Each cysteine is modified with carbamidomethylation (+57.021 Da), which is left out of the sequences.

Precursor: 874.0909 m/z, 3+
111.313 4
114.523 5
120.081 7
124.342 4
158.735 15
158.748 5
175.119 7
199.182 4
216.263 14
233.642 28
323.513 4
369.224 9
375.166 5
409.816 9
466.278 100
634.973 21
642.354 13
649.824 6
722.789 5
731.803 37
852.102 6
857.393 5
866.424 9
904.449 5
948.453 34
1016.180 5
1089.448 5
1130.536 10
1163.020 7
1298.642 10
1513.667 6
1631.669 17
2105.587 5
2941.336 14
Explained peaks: 175.119 = y1 +R, 369.224 = y3 +PP, 466.278 = y4 +P, 233.642 = y4^2+, 1130.536 = y10, 1298.642 = y12 +PA, 649.824 = y12^2+, 375.166 = int(PYN)
Putative peptide: VKEEGYELPYNPATDDYAVPPPR
Probability: 90%
Modifications: none; Chemical formula: C119H174N28O39; Matched intensity: 40%; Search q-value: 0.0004; Precursor neutral mass: 2619.251 Da; Stretches of unproven order: V1-N11, P12-A13, T14-V19

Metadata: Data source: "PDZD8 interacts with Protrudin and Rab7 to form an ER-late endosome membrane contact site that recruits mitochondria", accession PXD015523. Sample species: Homo sapiens. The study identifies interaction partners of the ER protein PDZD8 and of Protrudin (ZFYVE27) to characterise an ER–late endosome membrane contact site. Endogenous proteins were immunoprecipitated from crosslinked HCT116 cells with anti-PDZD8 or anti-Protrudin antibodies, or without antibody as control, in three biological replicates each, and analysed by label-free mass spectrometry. Sample details: strain: HCT116; material: cells; treatment: DSP crosslinking; extract: immunoprecipitation, on-bead tryptic digest. Digested with trypsin. Spectra from Q Exactive Plus. Charge deconvolution was applied to those fragments whose charge was readable.